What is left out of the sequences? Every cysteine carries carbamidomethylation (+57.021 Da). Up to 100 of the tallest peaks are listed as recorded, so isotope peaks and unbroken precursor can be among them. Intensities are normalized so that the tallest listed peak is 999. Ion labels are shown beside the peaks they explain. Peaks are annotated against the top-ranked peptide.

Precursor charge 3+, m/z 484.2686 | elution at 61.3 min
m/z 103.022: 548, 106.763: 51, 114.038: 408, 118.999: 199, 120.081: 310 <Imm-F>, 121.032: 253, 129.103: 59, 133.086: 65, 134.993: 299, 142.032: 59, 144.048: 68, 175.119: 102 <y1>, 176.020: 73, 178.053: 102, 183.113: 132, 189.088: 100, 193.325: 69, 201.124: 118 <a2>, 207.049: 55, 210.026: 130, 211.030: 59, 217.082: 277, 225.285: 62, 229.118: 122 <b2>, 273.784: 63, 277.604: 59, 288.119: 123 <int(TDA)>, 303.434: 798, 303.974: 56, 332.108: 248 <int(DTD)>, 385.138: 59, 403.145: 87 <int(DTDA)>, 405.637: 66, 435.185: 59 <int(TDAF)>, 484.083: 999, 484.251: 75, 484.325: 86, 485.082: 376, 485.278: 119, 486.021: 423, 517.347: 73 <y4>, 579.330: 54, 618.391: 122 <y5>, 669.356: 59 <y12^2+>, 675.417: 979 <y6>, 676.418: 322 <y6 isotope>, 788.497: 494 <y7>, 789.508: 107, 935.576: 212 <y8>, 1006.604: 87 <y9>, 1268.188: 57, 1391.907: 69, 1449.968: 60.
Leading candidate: IDTDAFLGTLTKR
P(correct): 0.99
Other contenders: none close
Molecular formula: C64H107N17O21
Calculated monoisotopic mass: 1449.7827 Da
Error: +0.8 ppm
Bonds covered: 9 of 12
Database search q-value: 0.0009
Species: Drosophila virilis
Precursor neutral mass: 1449.784 Da

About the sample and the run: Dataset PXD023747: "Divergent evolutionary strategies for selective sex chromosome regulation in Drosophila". organism=Drosophila virilis. The study asks how the dosage compensation complex selects X-chromosome binding sites in Drosophila virilis compared with D. melanogaster. FLAG-tagged virilis MSL2 was affinity-purified and its interacting proteins identified by label-free mass spectrometry against FLAG-only control pull-downs, with 4 biological replicates each. The sample: treatment: FLAG-only control pull-down; extract: anti-FLAG affinity purification, on-bead tryptic digest. The protease here was trypsin. The fragmentation method was HCD, and the measurements were made on Q Exactive HF.